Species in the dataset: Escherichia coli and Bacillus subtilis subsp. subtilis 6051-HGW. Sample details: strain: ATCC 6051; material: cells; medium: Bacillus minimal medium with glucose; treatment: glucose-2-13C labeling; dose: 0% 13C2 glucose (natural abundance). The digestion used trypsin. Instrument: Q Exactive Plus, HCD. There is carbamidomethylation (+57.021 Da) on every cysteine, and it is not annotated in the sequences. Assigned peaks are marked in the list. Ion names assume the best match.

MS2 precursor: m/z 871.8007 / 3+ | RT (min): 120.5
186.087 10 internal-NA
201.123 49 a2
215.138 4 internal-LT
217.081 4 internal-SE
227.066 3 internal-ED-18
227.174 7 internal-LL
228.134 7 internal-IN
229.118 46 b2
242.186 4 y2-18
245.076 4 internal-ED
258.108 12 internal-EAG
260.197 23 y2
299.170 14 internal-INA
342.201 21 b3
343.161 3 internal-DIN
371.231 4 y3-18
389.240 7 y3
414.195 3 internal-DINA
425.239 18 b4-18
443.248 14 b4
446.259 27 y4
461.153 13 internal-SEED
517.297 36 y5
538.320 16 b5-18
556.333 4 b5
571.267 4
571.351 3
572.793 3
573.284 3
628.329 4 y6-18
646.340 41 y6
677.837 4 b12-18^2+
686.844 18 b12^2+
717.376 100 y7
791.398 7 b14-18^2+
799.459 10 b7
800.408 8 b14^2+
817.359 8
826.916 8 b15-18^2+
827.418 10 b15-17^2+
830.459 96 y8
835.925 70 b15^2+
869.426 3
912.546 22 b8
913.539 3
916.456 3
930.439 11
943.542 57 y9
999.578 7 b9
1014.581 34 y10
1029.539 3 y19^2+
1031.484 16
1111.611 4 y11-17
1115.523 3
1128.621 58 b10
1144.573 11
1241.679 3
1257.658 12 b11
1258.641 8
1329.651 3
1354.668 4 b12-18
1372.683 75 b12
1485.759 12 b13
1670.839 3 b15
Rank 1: DLLTLKDLSEEDINALLAEAGELK (very high)
Mods: none
Error: +0.2 ppm
Share of listed intensity explained: 92%
Source protein: Ornithine carbamoyltransferase (argF, P18186)
Residues: 13-36
Organism: Bacillus subtilis
Observed mass: 2612.380 Da
Residues the ladder does not order: D1-L2, K6-D7, L23-K24